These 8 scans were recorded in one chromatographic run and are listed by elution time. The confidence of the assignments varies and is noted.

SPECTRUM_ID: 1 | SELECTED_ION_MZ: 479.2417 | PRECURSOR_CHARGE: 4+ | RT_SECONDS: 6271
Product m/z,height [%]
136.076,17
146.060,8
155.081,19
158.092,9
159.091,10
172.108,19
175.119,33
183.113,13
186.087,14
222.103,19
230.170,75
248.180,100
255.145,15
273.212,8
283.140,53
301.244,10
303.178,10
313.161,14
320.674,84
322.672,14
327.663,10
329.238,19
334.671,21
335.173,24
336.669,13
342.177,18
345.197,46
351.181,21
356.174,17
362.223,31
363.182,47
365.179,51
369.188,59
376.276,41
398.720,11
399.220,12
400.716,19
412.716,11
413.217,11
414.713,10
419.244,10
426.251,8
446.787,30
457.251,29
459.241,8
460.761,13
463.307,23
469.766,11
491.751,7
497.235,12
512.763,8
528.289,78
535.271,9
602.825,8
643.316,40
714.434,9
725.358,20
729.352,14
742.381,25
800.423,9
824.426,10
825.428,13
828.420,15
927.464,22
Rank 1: (tmt)-DWHGVPGQVDAAM(ox)AGR isolated at M+2 - 0.30; (tmt)-DWHGVP(ox)GQVDAAMAGR isolated at M+2 - 0.10
The fragments leave the site open.
Observed mass: 1912.938 Da (M+2 peak)
Explained peaks, taking the likeliest candidate:
m/z 158.09: y1-NH3
m/z 159.09: W immonium
m/z 175.12: y1
m/z 230.17: tag ion
m/z 303.18: y3
m/z 334.67: b3(2+)
m/z 335.17: b3(2+) isotope
m/z 345.20: b1
m/z 363.18: b4(2+)
m/z 412.72: b5(2+)
m/z 413.22: b5(2+) isotope
m/z 457.25: y5-CH4SO
m/z 528.29: y6-CH4SO
m/z 643.32: y7-CH4SO
m/z 725.36: b4
m/z 742.38: y8-CH4SO
m/z 824.43: b5
m/z 825.43: b5 isotope
m/z 927.46: y10-CH4SO

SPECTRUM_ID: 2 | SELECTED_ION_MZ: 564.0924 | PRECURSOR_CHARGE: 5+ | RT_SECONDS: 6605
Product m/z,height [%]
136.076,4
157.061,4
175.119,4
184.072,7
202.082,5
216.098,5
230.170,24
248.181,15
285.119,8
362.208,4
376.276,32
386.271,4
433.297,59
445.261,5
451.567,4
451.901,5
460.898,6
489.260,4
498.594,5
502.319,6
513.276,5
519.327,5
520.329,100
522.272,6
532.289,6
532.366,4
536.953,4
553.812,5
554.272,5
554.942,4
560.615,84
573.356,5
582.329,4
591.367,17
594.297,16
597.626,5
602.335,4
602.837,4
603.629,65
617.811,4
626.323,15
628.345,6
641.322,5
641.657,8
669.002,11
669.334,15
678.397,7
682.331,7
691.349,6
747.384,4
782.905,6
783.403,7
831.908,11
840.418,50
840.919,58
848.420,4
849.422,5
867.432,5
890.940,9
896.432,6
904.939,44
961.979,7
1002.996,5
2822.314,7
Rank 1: (tmt)-RHAEQERDELADEITNSASGK(tmt) isolated at M+2 - 0.99
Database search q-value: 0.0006
Organism: Homo sapiens
Observed mass: 2815.426 Da (M+2 peak)
Explained peaks:
m/z 184.07: int NS-H2O
m/z 202.08: int NS
m/z 216.10: int TN
m/z 230.17: tag ion
m/z 362.21: b4(2+)
m/z 376.28: y1
m/z 386.27: b1
m/z 433.30: y2
m/z 460.90: b9(3+)
m/z 498.59: b10(3+)
m/z 502.32: y3-H2O
m/z 520.33: y3
m/z 522.27: b11(3+)
m/z 560.62: b12(3+)
m/z 573.36: y4-H2O
m/z 591.37: y4
m/z 603.63: b13(3+)
m/z 617.81: b8-NH3(2+)
m/z 626.32: b8(2+)
m/z 641.32: b14(3+)
m/z 641.66: b14(3+) isotope
m/z 678.40: y5
m/z 682.33: b9-NH3(2+)
m/z 747.38: b10(2+)
m/z 782.91: b11(2+)
m/z 783.40: b11(2+) isotope
m/z 831.91: b12-NH3(2+)
m/z 840.42: b12(2+)
m/z 840.92: b12(2+) isotope
m/z 896.43: b13-NH3(2+)
m/z 904.94: b13(2+)
m/z 1003.00: b15-H2O(2+)

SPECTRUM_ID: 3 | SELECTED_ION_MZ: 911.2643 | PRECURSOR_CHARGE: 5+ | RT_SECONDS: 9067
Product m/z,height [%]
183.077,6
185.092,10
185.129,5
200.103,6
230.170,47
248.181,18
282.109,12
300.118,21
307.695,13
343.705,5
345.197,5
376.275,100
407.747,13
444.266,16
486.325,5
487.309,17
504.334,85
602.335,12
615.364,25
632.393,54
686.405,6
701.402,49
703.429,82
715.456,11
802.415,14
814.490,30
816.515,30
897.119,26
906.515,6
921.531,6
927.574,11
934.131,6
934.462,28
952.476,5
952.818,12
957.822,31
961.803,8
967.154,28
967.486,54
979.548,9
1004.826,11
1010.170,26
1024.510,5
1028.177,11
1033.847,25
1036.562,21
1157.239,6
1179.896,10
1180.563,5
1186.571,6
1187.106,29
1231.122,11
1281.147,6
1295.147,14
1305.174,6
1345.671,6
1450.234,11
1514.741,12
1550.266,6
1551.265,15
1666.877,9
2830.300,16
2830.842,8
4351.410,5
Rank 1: (tmt)-VDTGVILEEGELK(tmt)DDGEDSEM(ox)QVEAPSDSSVIAQQK(tmt) isolated at M+1 - 0.75; (tmt)-VDTGVILEEGELK(tmt)DDGEDSEMQVEAP(ox)SDSSVIAQQK(tmt) isolated at M+1 - 0.15
The fragments leave the site open.
Organism: Homo sapiens
Observed mass: 4551.285 Da (M+1 peak)
Explained peaks, taking the likeliest candidate:
m/z 185.09: int PS
m/z 185.13: int IA
m/z 200.10: int AQ
m/z 230.17: tag ion
m/z 282.11: int PSD-H2O
m/z 300.12: int PSD
m/z 343.71: y4-NH3(2+)
m/z 376.28: y1
m/z 444.27: b2
m/z 486.33: y2-H2O
m/z 487.31: y2-NH3
m/z 504.33: y2
m/z 602.34: b4
m/z 615.36: y3-NH3
m/z 632.39: y3
m/z 686.41: y4-NH3
m/z 701.40: b5
m/z 703.43: y4
m/z 814.49: b6
m/z 816.52: y5
m/z 921.53: b13(2+)
m/z 927.57: b7
m/z 1036.56: b15(2+)
m/z 1187.11: b18(2+)
m/z 1295.15: b20(2+)

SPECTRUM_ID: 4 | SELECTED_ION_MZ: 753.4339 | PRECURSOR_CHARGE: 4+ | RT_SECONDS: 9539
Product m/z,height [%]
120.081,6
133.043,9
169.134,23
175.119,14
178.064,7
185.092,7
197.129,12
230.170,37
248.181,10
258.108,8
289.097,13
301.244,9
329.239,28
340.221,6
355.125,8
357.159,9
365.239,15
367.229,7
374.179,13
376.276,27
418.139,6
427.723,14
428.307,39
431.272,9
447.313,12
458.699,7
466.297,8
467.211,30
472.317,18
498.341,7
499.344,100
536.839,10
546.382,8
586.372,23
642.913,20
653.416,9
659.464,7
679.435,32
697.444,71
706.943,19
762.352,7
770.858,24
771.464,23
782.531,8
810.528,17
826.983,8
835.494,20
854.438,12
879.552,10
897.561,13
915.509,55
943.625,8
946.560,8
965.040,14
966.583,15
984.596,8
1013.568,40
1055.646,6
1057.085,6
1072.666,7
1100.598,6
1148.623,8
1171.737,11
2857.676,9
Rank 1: (tmt)-VVAPTISSPVC(cam)QEQLVEAGRLVAK(tmt) isolated at M+1 - 0.99
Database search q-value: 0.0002
Organism: Homo sapiens
Observed mass: 3009.706 Da (M+1 peak)
Explained peaks:
m/z 133.04: C(cam) immonium
m/z 169.13: int PV-CO
m/z 185.09: int SP
m/z 197.13: int PV
m/z 230.17: tag ion
m/z 258.11: int QE
m/z 289.10: int C(cam)Q
m/z 301.24: a1
m/z 329.24: b1
m/z 357.16: int PVC(cam)
m/z 376.28: y1
m/z 418.14: int C(cam)QE
m/z 428.31: b2
m/z 447.31: y2
m/z 472.32: y7(2+)
m/z 499.34: b3
m/z 536.84: y8(2+)
m/z 546.38: y3
m/z 586.37: y9(2+)
m/z 642.91: y10(2+)
m/z 659.46: y4
m/z 679.44: b5-H2O
m/z 697.44: b5
m/z 706.94: y11(2+)
m/z 771.46: y12(2+)
m/z 782.53: a6
m/z 810.53: b6
m/z 826.98: y13-NH3(2+)
m/z 835.49: y13(2+)
m/z 879.55: b7-H2O
m/z 897.56: b7
m/z 915.51: y14(2+)
m/z 943.63: y7
m/z 965.04: y15(2+)
m/z 966.58: b8-H2O
m/z 984.60: b8
m/z 1013.57: y16(2+)
m/z 1055.65: y8-NH3
m/z 1057.09: y17(2+)
m/z 1072.67: y8
m/z 1100.60: y18(2+)
m/z 1148.62: y19-NH3(2+)
m/z 1171.74: y9

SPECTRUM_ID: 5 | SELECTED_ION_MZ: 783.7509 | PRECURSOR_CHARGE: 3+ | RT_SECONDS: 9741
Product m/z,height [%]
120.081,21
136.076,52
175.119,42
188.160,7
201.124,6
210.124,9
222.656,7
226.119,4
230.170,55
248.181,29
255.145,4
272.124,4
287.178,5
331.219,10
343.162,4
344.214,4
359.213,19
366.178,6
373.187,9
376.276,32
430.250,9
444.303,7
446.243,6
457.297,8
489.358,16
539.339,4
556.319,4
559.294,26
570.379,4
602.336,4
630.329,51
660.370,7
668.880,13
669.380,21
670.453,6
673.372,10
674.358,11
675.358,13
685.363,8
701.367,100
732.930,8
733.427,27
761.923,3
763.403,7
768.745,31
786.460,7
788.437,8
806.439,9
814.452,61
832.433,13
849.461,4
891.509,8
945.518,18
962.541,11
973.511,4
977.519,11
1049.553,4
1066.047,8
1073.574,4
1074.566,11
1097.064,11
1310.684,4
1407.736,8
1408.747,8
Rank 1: (tmt)-EAEAAVYHRQ(deam)LFEELRR isolated at M+2 - 0.85
Organism: Homo sapiens
Observed mass: 2348.231 Da (M+2 peak)
Explained peaks:
m/z 120.08: F immonium
m/z 136.08: Y immonium
m/z 175.12: y1
m/z 222.66: y3(2+)
m/z 230.17: tag ion
m/z 272.12: int AEA
m/z 287.18: y4(2+)
m/z 331.22: y2
m/z 343.16: int AEAA
m/z 359.21: b1
m/z 430.25: b2
m/z 444.30: y3
m/z 556.32: y4-NH3
m/z 559.29: b3
m/z 602.34: a4
m/z 630.33: b4
m/z 673.37: a5
m/z 685.36: y5-NH3
m/z 701.37: b5
m/z 832.43: y6-NH3
m/z 849.46: y6
m/z 945.52: y7-NH3
m/z 962.54: y7
m/z 1073.57: y8-H2O
m/z 1074.57: y8-NH3

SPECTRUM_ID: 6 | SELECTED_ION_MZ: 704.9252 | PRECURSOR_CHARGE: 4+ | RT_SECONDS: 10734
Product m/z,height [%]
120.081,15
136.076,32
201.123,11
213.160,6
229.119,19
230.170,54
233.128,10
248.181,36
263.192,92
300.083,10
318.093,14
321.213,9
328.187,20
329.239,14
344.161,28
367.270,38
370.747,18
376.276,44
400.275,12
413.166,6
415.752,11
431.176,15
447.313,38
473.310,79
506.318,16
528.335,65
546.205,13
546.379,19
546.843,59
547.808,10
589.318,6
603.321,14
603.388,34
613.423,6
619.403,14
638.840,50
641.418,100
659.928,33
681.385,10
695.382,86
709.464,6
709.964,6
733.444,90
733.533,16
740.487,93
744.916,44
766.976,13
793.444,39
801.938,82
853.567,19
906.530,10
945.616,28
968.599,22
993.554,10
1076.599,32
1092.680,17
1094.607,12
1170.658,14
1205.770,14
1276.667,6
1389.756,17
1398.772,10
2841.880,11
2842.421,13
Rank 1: (tmt)-VAQLVIDSDLDVLLFPDK(tmt)K(tmt) isolated at M+1 - 0.99
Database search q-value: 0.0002
Organism: Homo sapiens
Observed mass: 2815.672 Da (M+1 peak)
Explained peaks:
m/z 120.08: F immonium
m/z 201.12: int ID-CO
m/z 213.16: int LV
m/z 229.12: int ID
m/z 230.17: tag ion
m/z 300.08: int DSD-H2O
m/z 318.09: int DSD
m/z 328.19: int VID
m/z 329.24: b1
m/z 367.27: y2(2+)
m/z 376.28: y1
m/z 400.28: b2
m/z 431.18: int IDSD
m/z 473.31: y4(2+)
m/z 528.34: b3
m/z 546.84: y5(2+)
m/z 603.39: y6(2+)
m/z 613.42: a4
m/z 641.42: b4
m/z 659.93: y7(2+)
m/z 709.46: y8(2+)
m/z 709.96: y8(2+) isotope
m/z 733.53: y2
m/z 740.49: b5
m/z 766.98: y9(2+)
m/z 853.57: b6
m/z 945.62: y4
m/z 968.60: b7
m/z 1092.68: y5
m/z 1170.66: b9
m/z 1205.77: y6
m/z 1398.77: b11

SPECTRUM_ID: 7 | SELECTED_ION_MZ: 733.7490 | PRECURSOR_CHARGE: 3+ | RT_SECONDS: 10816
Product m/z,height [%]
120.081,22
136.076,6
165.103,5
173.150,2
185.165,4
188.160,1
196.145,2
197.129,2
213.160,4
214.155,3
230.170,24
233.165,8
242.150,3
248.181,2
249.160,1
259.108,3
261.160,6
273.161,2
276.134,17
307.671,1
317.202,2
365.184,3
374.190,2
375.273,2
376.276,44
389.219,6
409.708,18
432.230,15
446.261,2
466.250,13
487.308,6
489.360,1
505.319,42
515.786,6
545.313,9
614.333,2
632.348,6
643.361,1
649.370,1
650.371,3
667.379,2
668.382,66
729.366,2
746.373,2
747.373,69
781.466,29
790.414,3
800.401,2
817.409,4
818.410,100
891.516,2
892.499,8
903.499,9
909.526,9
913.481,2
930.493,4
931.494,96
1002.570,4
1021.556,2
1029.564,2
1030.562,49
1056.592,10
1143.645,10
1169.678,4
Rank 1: (tmt)-SDLSDALVIFQLYEK(tmt) - 0.99
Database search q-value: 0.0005
Organism: Homo sapiens
Observed mass: 2198.225 Da
Explained peaks:
m/z 120.08: F immonium
m/z 136.08: Y immonium
m/z 185.17: int LV-CO
m/z 213.16: int LV
m/z 214.16: int QL-CO
m/z 230.17: tag ion
m/z 233.17: int IF-CO
m/z 242.15: int QL
m/z 261.16: int IF
m/z 276.13: int FQ
m/z 317.20: b1
m/z 376.28: y1
m/z 389.22: int IFQ
m/z 432.23: b2
m/z 446.26: y5-H2O(2+)
m/z 487.31: y2-H2O
m/z 505.32: y2
m/z 545.31: b3
m/z 614.33: b4-H2O
m/z 632.35: b4
m/z 650.37: y3-H2O
m/z 668.38: y3
m/z 729.37: b5-H2O
m/z 747.37: b5
m/z 781.47: y4
m/z 790.41: a6
m/z 800.40: b6-H2O
m/z 818.41: b6
m/z 891.52: y5-H2O
m/z 892.50: y5-NH3
m/z 903.50: a7
m/z 909.53: y5
m/z 913.48: b7-H2O
m/z 931.49: b7
m/z 1002.57: a8
m/z 1030.56: b8
m/z 1056.59: y6
m/z 1143.65: b9
m/z 1169.68: y7

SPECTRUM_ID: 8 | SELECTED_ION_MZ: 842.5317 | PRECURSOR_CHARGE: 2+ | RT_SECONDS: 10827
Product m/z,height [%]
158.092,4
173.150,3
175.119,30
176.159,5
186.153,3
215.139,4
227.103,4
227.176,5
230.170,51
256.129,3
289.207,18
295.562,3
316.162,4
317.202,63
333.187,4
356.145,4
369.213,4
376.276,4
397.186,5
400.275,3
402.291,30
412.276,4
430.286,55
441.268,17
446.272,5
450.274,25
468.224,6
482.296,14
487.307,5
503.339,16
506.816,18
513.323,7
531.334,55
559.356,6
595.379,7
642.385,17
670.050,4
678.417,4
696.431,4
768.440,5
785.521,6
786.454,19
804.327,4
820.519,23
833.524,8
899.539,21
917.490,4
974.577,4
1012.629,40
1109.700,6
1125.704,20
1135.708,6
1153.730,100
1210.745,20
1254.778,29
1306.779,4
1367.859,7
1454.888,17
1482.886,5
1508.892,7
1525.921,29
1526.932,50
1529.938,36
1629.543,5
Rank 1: (tmt)-SITPGTILIILTGR - 0.99
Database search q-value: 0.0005
Organism: Homo sapiens
Observed mass: 1683.049 Da
Explained peaks:
m/z 158.09: y1-NH3
m/z 175.12: y1
m/z 215.14: int IT
m/z 227.18: int IL
m/z 230.17: tag ion
m/z 256.13: int TPG
m/z 289.21: a1
m/z 316.16: y3-NH3
m/z 317.20: b1
m/z 333.19: y3
m/z 369.21: int ITPG
m/z 402.29: a2
m/z 412.28: b2-H2O
m/z 430.29: b2
m/z 446.27: y4
m/z 482.30: int PGTIL
m/z 503.34: a3
m/z 513.32: b3-H2O
m/z 531.33: b3
m/z 559.36: y5
m/z 595.38: int PGTILI
m/z 768.44: b6-H2O
m/z 785.52: y7
m/z 786.45: b6
m/z 833.52: prec-H2O(2+)
m/z 899.54: b7
m/z 1012.63: b8
m/z 1125.70: b9
m/z 1153.73: y11
m/z 1254.78: y12
m/z 1367.86: y13

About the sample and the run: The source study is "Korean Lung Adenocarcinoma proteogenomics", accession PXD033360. The sample analysed here came from Homo sapiens. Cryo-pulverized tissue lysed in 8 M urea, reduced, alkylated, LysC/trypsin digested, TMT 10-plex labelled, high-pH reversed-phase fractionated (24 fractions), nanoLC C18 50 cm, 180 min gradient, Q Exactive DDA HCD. Conditions of this sample: material: lung tissue; clinical group: never-smoker lung adenocarcinoma without EGFR or ALK alteration; extract: tryptic peptides, high-pH reversed-phase fraction, global proteome; fraction: 11. The digesting enzyme was trypsin. Instrument: Q Exactive, HCD.